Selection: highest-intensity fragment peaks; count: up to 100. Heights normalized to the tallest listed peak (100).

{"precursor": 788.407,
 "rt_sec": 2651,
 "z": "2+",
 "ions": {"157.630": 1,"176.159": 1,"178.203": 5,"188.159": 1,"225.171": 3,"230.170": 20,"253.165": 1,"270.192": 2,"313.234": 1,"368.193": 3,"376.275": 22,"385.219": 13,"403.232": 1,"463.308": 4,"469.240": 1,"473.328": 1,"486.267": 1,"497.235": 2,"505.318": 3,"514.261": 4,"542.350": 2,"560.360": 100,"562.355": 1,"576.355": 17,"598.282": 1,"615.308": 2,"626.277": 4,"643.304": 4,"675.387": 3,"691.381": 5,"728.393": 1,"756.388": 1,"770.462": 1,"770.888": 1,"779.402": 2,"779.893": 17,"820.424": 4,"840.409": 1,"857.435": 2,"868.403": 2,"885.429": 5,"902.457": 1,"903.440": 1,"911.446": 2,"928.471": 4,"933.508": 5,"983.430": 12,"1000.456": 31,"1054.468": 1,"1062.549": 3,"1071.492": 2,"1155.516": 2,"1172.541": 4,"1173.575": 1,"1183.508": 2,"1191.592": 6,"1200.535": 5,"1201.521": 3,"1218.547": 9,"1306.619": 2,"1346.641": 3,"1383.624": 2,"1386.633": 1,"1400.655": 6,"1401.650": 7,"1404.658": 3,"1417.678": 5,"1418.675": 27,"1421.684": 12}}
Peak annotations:
  1000.456 b8
  376.275 y1
  230.170 whole tag
  576.355 y3
  779.893 precursor-17(2+)
  385.219 b3
  983.430 b8-17
  1191.592 y8
  691.381 y4
  885.429 b7
  933.508 y6
  1200.535 b10
  1172.541 a10
  820.424 y5
  626.277 b5-17
  643.304 b5
  514.261 b4
  368.193 b3-17
  1062.549 y7
  505.318 y2
  779.402 precursor-18(2+)
  857.435 a7
  1306.619 y9
  615.308 a5
  497.235 b4-17
  270.192 b2
  868.403 b7-17
  1183.508 b10-17
  1071.492 b9
  1054.468 b9-17
  253.165 b2-17
  756.388 b6
  1173.575 y8-18
  728.393 a6
  486.267 a4
Peptide candidates:
1. RLDEELEDAEK[+229.1629] [almost certain, 99%]
Molecular formula: C63[13C]4H111N16[15N]O26 | Monoisotopic mass: 1574.7991 Da | Bonds covered: 9 of 10 | Residues whose order the peaks leave open: R1-L2

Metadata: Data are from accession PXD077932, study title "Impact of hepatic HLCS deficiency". The specimen is from Mus musculus. Conditions of this sample: run type: fraction series; material: liver; genotype: Hlcs floxed; time: 24 h fasted; tmt mix: eGFP-injected control and iCre-injected Hlcs liver knockout; fraction: 24. Proteins were subjected to digestion with trypsin. The mass spectrometer used was Orbitrap Fusion Lumos, with HCD as the fragmentation method.